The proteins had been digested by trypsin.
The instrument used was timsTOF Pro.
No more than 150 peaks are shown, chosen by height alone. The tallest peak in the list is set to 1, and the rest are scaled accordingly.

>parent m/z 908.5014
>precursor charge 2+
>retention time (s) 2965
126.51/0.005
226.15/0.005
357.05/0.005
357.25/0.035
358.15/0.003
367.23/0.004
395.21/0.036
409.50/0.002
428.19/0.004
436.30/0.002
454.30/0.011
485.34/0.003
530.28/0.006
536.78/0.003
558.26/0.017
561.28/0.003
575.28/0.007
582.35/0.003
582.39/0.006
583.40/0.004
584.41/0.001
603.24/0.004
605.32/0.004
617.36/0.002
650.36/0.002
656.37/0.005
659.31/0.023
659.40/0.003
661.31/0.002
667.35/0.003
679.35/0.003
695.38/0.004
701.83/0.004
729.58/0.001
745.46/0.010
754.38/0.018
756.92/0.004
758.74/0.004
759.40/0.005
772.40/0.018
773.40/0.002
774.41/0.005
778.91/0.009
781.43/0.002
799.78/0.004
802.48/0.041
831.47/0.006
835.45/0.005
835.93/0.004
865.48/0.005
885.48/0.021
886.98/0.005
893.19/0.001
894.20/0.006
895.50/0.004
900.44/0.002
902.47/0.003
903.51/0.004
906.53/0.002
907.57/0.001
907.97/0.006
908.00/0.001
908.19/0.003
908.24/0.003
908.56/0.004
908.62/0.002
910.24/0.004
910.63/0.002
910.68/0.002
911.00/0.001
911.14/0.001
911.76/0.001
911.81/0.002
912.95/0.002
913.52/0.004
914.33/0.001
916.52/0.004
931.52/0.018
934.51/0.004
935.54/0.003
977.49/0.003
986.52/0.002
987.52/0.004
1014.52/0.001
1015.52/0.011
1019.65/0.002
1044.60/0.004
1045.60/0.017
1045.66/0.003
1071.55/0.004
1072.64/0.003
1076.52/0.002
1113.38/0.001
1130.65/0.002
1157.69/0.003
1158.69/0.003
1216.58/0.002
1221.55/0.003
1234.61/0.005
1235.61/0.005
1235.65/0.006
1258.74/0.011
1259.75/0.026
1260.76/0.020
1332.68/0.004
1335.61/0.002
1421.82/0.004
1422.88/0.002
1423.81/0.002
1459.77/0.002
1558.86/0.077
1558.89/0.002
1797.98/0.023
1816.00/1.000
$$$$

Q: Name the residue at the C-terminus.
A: K (lysine).

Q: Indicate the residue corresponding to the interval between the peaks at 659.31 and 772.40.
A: Taking the difference yields 113.09, in agreement with leucine or isoleucine (L/I), residue mass 113.08.

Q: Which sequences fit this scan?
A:
#1 SAVHYTLIEGYPKPLK, very high

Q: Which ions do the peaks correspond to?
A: y3 (357.25); b4 (395.21); y4 (485.34); b5 (558.26); y5 (582.39); b6 (659.31); y6 (745.46); b7-H2O (754.38); b7 (772.40); b7 isotope (773.40); b14^2+ (778.91); y7 (802.48); b15^2+ (835.45); b8 (885.48); y8-H2O (913.52); y8 (931.52); b9 (1014.52); y9 (1044.60); b10 (1071.55); y10 (1157.69); y10 isotope (1158.69); b11-H2O (1216.58); b11 (1234.61); b11 isotope (1235.61); y11 (1258.74); y12 (1421.82); b13 (1459.77); y13 (1558.86); parent (1816.00)

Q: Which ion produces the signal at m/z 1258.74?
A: Peak at m/z 1258.74, assigned y11: the last 11 residues (TLIEGYPKPLK), charge 1+.

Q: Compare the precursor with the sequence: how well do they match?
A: theoretical_mz=908.5038; error=-2.7 ppm.

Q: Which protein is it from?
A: Hemopexin (hpxb, A0A8C1ZVV5, Cyprinus carpio), residues 330 to 345 (other genes whose proteins hold it: 1).